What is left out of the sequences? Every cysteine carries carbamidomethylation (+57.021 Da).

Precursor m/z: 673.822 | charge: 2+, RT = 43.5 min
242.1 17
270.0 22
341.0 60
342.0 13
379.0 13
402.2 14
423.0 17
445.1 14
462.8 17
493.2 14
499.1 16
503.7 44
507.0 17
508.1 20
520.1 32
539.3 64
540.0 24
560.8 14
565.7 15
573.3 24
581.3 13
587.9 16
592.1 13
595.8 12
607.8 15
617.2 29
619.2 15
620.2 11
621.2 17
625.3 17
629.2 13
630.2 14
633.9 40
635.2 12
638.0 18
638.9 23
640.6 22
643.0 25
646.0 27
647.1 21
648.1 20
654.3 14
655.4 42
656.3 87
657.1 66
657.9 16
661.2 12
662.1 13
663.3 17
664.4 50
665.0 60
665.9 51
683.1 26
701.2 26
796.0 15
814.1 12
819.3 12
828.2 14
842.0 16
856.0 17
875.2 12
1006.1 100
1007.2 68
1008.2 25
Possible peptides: {"[Acetyl]-AGVAPEGSQFDAR": 0.75}
Peak labels:
y4	508.1
y9	1006.1
y9++	503.7
y10++	539.3
y12++	617.2
b3	270.0
b4	341.0
a3	242.1
p-H2O++	665.0
y9 isotope	1007.2

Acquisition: Proteins were digested with trypsin. The spectra were recorded with CID fragmentation. Expect fragment mass errors of up to 0.5 m/z.